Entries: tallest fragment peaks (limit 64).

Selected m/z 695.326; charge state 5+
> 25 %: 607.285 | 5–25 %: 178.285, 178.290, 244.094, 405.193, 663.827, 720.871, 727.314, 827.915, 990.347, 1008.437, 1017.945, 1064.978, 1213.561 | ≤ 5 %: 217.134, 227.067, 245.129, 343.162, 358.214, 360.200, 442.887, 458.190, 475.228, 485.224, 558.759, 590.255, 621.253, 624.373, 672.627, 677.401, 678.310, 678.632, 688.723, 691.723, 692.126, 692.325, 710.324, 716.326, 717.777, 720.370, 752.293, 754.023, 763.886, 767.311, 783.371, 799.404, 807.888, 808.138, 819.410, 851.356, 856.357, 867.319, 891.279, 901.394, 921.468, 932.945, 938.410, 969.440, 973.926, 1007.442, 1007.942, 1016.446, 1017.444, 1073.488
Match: DQVDYMDVSTQQVVSVGASLIPFLEHDDANR, carrying an aluminium ion in place of three protons (+23.958 Da) at an undetermined site
Conf.: 90%
From protein: DNA-directed RNA polymerase subunit beta (rpoB, P0A8V4)
Protein's organism: Escherichia coli
What each peak is:
  217.134 PF-CO internal
  227.067 b2-NH3
  244.094 b2
  245.129 PF internal
  343.162 b3
  358.214 IPF internal
  360.200 y3
  405.193 y10(3+)
  442.887 y11(3+)
  458.190 b4
  475.228 y4
  485.224 y8(2+)
  558.759 y9(2+)
  590.255 y5
  607.285 y10(2+)
  621.253 b5
  663.827 y11(2+)
  691.723 parent-H2O(5+)
  720.370 y12(2+)
  720.871 y12(2+)+i
  727.314 y6
  752.293 b6
  763.886 y13(2+)
  799.404 y14(2+)
  819.410 y15-NH3(2+)
  827.915 y15(2+)
  856.357 y7
  891.279 b7
  969.440 y8
  990.347 b8
  1213.561 y10

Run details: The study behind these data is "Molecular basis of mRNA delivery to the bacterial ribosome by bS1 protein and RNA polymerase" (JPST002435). The sample was taken from Escherichia coli. Conditions of this sample: fraction: peptide SEC fraction 6. Proteolytic enzyme: trypsin. These are HCD spectra acquired on Orbitrap Fusion Lumos.